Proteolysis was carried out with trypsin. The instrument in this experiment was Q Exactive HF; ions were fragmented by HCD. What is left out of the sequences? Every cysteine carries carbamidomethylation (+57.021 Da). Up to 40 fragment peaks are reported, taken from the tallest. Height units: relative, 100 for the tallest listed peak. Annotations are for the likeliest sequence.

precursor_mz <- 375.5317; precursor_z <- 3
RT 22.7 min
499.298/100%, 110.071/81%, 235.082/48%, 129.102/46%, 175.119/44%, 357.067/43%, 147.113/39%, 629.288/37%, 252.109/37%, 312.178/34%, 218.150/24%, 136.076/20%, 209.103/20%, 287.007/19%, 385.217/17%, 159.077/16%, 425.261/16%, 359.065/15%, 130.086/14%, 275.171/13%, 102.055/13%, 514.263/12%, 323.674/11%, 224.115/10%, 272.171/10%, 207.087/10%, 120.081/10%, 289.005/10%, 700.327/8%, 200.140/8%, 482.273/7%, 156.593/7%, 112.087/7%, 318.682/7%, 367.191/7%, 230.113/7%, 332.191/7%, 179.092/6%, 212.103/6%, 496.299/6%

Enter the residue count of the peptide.
9 amino acid residues.

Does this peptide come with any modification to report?
Negative.

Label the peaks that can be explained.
[(175.119, "y1 +R"), (312.178, "y2 +H"), (156.593, "y2(2+)"), (425.261, "y3 +I"), (496.299, "y4 +A"), (385.217, "b3 +RID"), (514.263, "b4 +E"), (629.288, "b5 +D"), (700.327, "b6 +A"), (102.055, "imm(E)"), (110.071, "imm(H)"), (112.087, "imm(R-NH3)")]

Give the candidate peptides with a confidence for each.
RIDEDAIHR, 99%

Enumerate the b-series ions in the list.
b3, b4, b5 and b6.

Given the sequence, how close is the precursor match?
That is an error of -0.1 ppm, since the calculated m/z is 375.5317.